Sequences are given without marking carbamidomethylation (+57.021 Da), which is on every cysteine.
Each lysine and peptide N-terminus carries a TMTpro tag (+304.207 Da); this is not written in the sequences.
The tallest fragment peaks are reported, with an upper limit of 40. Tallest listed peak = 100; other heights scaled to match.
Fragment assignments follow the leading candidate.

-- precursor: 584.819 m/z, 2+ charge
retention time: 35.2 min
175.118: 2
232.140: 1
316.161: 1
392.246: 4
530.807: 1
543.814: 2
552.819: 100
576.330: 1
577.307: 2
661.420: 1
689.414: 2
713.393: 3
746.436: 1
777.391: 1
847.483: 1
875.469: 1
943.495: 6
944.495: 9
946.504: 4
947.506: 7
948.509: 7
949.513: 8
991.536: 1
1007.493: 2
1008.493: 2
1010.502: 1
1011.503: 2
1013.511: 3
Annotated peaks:
* 175.118 = y1 +R
* 777.391 = y7
* 392.246 = b1 +S
* 576.330 = b3 +PS
* 689.414 = b4 +L
* 746.436 = b5 +G
* 847.483 = b6 +T
* 713.393 = y7-CH4SO
* 661.420 = a4
* 552.819 = precursor-CH4SO++
Peptide candidates: {"SPSLGTM[Oxidation]R": 0.90}
Formula: C42[13C]7H86N12[15N]2O16S; Calculated mass: 1167.6242 Da; Explained intensity: 66%; Cleavages seen: 6 of 7; Source protein: Fructosamine-3-kinase (FN3K, Q9H479); Organism: Homo sapiens; Precursor neutral mass: 1167.623 Da

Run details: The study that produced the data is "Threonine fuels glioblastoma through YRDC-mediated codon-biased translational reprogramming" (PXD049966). organism=Homo sapiens. The sample: strain: GSC456; material: glioblastoma stem cells; health: glioblastoma; fraction: 04. The sample was digested using trypsin. The spectra come from Orbitrap Fusion Lumos, and fragmentation was by HCD.